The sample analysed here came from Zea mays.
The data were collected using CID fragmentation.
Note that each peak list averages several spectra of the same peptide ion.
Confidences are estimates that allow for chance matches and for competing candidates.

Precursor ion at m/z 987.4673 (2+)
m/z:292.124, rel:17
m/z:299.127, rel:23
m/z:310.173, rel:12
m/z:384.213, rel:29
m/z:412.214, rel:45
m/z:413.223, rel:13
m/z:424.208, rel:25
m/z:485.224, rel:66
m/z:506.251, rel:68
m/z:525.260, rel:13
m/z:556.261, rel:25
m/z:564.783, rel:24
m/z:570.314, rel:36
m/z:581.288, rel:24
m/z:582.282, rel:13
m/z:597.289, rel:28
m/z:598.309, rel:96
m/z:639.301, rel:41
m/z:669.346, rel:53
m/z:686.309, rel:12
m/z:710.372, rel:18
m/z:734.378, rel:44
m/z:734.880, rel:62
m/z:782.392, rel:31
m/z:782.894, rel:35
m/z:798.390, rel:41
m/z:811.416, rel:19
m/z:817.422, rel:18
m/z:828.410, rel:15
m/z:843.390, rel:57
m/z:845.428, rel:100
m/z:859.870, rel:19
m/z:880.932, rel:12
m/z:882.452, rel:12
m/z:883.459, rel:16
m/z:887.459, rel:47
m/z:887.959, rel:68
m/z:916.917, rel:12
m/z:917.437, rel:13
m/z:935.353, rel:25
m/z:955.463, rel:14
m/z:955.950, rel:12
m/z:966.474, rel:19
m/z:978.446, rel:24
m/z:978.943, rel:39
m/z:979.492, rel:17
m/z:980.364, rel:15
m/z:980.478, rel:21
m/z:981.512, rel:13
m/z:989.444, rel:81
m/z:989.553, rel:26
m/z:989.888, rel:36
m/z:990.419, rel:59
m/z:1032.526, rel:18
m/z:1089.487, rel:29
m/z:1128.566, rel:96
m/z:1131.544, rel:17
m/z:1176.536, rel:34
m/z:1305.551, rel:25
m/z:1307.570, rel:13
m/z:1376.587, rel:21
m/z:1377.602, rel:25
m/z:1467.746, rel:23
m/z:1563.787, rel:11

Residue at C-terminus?
Lysine, K.

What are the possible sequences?
AAINDIAESVM[Oxidation]GFNTNYK
Chance of being right: 99%

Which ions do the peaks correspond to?
310.173 [y2]; 424.208 [y3]; 485.224 [b5]; 525.260 [y4]; 570.314 [a6]; 581.288 [b6-NH3]; 582.282 [b6-NH3 iso1]; 598.309 [b6]; 639.301 [y5]; 669.346 [b7]; 798.390 [b8]; 843.390 [y7]; 859.870 [y15^2+]; 955.463 [precursor-CH4SO^2+]; 955.950 [precursor-CH4SO^2+ iso1]; 966.474 [b10-H2O]; 978.446 [precursor-H2O^2+]; 978.943 [precursor-NH3^2+]; 990.419 [y8]; 1089.487 [y9]; 1131.544 [b11]; 1176.536 [y10]; 1305.551 [y11]; 1376.587 [y12]; 1377.602 [y12 iso1]

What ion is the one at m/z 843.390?
Ion y7 is the peak at m/z 843.390: the last 7 residues (GFNTNYK), charge 1+.

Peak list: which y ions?
y2, y3, y4, y5, y7, y8, y9, y10, y11, y12 and y15.